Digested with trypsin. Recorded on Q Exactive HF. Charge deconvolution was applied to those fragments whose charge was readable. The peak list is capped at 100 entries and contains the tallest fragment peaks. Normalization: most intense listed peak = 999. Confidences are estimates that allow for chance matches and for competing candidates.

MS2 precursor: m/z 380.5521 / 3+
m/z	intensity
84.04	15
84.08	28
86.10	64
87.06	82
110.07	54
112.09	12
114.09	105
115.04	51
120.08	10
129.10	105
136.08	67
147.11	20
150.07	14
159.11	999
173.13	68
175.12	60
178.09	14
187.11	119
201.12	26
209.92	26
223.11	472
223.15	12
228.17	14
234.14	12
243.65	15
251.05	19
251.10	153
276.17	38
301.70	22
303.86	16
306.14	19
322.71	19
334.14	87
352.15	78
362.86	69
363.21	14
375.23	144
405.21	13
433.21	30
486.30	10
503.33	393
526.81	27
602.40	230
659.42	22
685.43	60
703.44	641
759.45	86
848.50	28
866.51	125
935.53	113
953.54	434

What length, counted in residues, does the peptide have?
It has 10 residues.

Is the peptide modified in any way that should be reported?
No.

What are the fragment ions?
imm(K-NH3) (84.08); imm(R-NH3) (112.09); imm(Y) (136.08); a2 (159.11); int TV-CO (173.13); y1 (175.12); b2 (187.11); int TV (201.12); int SY-CO (223.11); int VK (228.17); y4-NH3 2+ (243.65); int SY (251.10); y2 (276.17); y5 2+ (301.70); int SYT-H2O (334.14); int SYT (352.15); y3 (375.23); y4-NH3 (486.30); y4 (503.33); y9 2+ (526.81); y5 (602.40); y6-H2O (685.43); y6 (703.44); y7-H2O (848.50); y7 (866.51); y8-H2O (935.53); y8 (953.54)

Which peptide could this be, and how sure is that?
SVSYTVKVTR [confident]

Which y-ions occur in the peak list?
y1, y2, y3, y4, y5, y6, y7, y8 and y9.